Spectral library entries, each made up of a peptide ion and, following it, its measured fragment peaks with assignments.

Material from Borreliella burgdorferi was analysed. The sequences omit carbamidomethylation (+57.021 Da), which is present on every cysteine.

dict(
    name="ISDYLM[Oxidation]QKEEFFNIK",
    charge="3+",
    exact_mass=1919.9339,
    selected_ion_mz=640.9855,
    masses=[120.081, 129.102, 130.086, 136.076, 147.113, 173.129, 178.212, 183.149, 200.140, 201.124, 203.066, 240.135, 249.160, 251.103, 260.197, 261.127, 262.119, 276.102, 279.098, 298.140, 316.151, 357.214, 366.130, 374.241, 392.183, 409.188, 451.220, 479.214, 521.309, 562.252, 626.250, 633.331, 665.330, 668.378, 689.873, 721.871, 771.405, 795.370, 797.420, 803.404, 828.917, 829.419, 860.917, 863.429, 863.925, 872.434, 872.935, 895.425, 895.927, 904.433, 908.450, 926.461, 1054.557, 1070.467, 1140.486, 1164.601, 1165.590, 1182.614, 1265.650, 1287.556, 1329.646, 1434.625, 1548.664, 1549.669],
    heights=[525, 460, 247, 730, 606, 718, 99, 132, 98, 460, 101, 91, 137, 235, 363, 93, 147, 110, 268, 111, 151, 141, 683, 395, 156, 93, 116, 266, 300, 97, 120, 126, 401, 299, 220, 388, 268, 88, 324, 355, 267, 345, 405, 94, 166, 745, 880, 90, 162, 999, 169, 631, 593, 110, 179, 116, 246, 483, 453, 152, 311, 103, 96, 104],
    ion=["F immonium", "y1-H2O+", "y1-NH3+", "Y immonium", "y1+", "a2+", "", "", "", "b2+", "internal SD", "", "", "internal DY-CO", "y2+", "internal LM[Oxidation]", "internal FN", "internal M[Oxidation]Q", "internal DY", "b3-H2O+", "b3+", "y3-NH3+", "internal SDY", "y3+", "internal DYL", "internal FFN", "a4+", "b4+", "y4+", "", "", "y10-CH4SO++", "y10++", "y5+", "y11-CH4SO++", "y11++", "y12-CH4SO++", "", "y6+", "y12++", "y13-CH4SO++", "y13-CH4SO++ isotope", "y13++", "", "", "y14-CH4SO++", "y14-CH4SO++ isotope", "y14-H2O++", "y14-NH3++", "y14++", "y7-H2O+", "y7+", "y8+", "", "", "y9-H2O+", "y9-NH3+", "y9+", "y10-CH4SO+", "", "y10+", "", "", ""]
)
Probability correct: 0.99

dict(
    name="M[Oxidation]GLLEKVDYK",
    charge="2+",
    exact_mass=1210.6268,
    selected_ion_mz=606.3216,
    masses=[86.097, 120.081, 129.102, 130.086, 136.076, 147.113, 177.069, 178.212, 200.140, 205.064, 207.113, 226.119, 226.155, 228.134, 230.150, 233.092, 240.135, 244.129, 251.103, 254.150, 258.145, 261.156, 279.098, 285.156, 290.154, 292.166, 310.177, 318.149, 343.198, 371.230, 425.204, 440.215, 472.241, 496.277, 504.293, 524.273, 560.276, 565.810, 574.323, 585.325, 596.305, 597.311, 652.367, 656.337, 723.442, 743.375, 744.376, 748.388, 763.398, 781.410, 814.407, 821.441, 838.469, 845.425, 876.483, 891.460, 894.494, 902.466, 932.455, 984.512, 1007.575, 1047.486, 1064.599, 1074.584],
    heights=[266, 85, 548, 188, 999, 454, 87, 72, 245, 368, 58, 134, 85, 117, 73, 205, 79, 63, 271, 184, 60, 280, 243, 59, 153, 105, 959, 542, 70, 57, 198, 135, 89, 62, 56, 174, 70, 88, 285, 125, 98, 139, 245, 54, 55, 56, 115, 60, 71, 364, 124, 58, 298, 58, 59, 60, 585, 415, 162, 250, 111, 119, 139, 60],
    ion=["L/I immonium", "", "y1-H2O+", "y1-NH3+", "Y immonium", "y1+", "a2+", "", "", "b2+", "", "", "", "", "internal EK-CO", "", "internal EK-H2O", "", "internal DY-CO", "b3-CH4SO+", "internal EK", "", "internal DY", "", "a3+", "y2-H2O+", "y2+", "b3+", "internal KVD", "internal LEK", "y3+", "", "internal EKVD", "b5-CH4SO+", "y8++", "y4+", "b5+", "", "parent-CH4SO++", "", "", "parent-H2O++", "y5+", "", "b7-CH4SO+", "", "", "", "y6-H2O+", "y6+", "", "", "b8-CH4SO+", "", "y7-H2O+", "", "y7+", "b8+", "", "", "y8+", "", "y9+", ""]
)
Probability correct: 0.99

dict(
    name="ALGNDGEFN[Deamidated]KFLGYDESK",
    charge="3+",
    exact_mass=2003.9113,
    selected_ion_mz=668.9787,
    masses=[110.072, 120.081, 129.103, 130.087, 136.076, 147.113, 157.134, 172.072, 173.129, 178.213, 185.129, 186.124, 193.097, 199.072, 199.181, 201.124, 215.140, 216.135, 226.120, 227.067, 227.176, 228.135, 234.146, 243.134, 245.077, 254.151, 270.073, 327.095, 341.170, 345.178, 363.189, 478.216, 641.280, 671.325, 675.328, 685.402, 698.301, 709.391, 717.417, 767.858, 770.393, 780.428, 811.385, 818.464, 825.373, 882.894, 883.475, 902.394, 910.904, 931.549, 952.462, 958.455, 965.542, 996.450, 997.456, 1002.585, 1010.425, 1065.549, 1086.546, 1123.511, 1152.581, 1201.575, 1348.646, 1360.734],
    heights=[46, 224, 449, 104, 212, 180, 999, 61, 79, 74, 300, 48, 56, 41, 45, 51, 132, 65, 56, 50, 48, 47, 249, 93, 134, 43, 42, 45, 47, 101, 53, 105, 72, 74, 43, 46, 430, 40, 54, 105, 59, 64, 243, 154, 72, 46, 45, 51, 305, 104, 122, 229, 43, 44, 47, 228, 67, 59, 110, 72, 148, 107, 133, 102],
    ion=["", "F immonium", "y1-H2O+", "y1-NH3+", "Y immonium", "y1+", "a2+", "internal GN", "", "", "b2+", "", "", "", "", "", "", "y2-H2O+", "", "internal DE-H2O", "", "", "y2+", "", "internal DE", "", "", "", "", "y3-H2O+", "y3+", "y4+", "y5+", "", "", "", "y6+", "", "", "y13++", "", "", "y7+", "", "y14++", "", "", "y16-NH3++", "y16++", "", "", "y8+", "", "", "", "", "", "", "y9+", "", "", "y10+", "y11+", ""]
)
Probability correct: 0.99